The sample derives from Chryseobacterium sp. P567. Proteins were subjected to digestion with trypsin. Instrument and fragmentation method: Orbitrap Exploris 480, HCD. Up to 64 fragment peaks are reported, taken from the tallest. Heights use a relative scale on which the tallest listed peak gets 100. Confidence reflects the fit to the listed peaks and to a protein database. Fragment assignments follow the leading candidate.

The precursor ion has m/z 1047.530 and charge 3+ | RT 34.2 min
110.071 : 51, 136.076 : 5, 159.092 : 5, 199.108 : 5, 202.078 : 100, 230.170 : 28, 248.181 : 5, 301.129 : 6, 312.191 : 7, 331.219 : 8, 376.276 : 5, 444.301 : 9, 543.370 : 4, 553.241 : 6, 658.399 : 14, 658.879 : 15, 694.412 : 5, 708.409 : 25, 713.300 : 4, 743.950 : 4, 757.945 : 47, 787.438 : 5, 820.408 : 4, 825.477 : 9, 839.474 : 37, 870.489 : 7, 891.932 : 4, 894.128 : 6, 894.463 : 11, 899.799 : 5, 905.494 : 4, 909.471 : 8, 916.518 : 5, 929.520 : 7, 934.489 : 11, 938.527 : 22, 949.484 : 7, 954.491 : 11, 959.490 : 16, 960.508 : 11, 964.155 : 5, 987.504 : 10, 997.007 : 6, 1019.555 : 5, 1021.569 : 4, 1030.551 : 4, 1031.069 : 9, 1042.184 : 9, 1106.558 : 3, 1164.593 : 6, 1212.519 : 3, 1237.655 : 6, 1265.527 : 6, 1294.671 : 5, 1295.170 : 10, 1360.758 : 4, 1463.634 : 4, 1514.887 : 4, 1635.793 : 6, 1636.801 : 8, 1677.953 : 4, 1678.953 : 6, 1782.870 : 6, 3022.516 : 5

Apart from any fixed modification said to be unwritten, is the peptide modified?
Yes: a TMT 6/10/11-plex tag on the N-terminus and a TMT 6/10/11-plex tag on K8.

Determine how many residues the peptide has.
A total of 23 residues.

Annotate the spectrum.
y4: 553.24
y10: 1265.53
y12: 1463.63
b1: 331.22
b2: 444.30
b3: 543.37
b4: 658.40
b5: 787.44
b7: 959.49
b8^2+: 658.88
b9^2+: 708.41
b10: 1514.89
b10^2+: 757.95
b11: 1677.95
b11^2+: 839.47
b13^2+: 938.53
b18^2+: 1237.66
b19^2+: 1294.67
b13-H2O^2+: 929.52
b15-H2O^2+: 1021.57
internal PT: 199.11
internal WN: 301.13
internal PSWNNN: 713.30
imm H: 110.07
imm Y: 136.08
imm W: 159.09
cleaved tag: 230.17
b19^2+ isotope: 1295.17
b11 isotope: 1678.95

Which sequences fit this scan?
(tmt)-TIVDEGDK(tmt)VVYPTPSWNNNHYAY (prob. 0.99)

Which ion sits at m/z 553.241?
The ion at m/z 553.241 is y4, corresponding to the last 4 residues (HYAY), charge 1+.

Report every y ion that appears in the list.
y4, y10 and y12.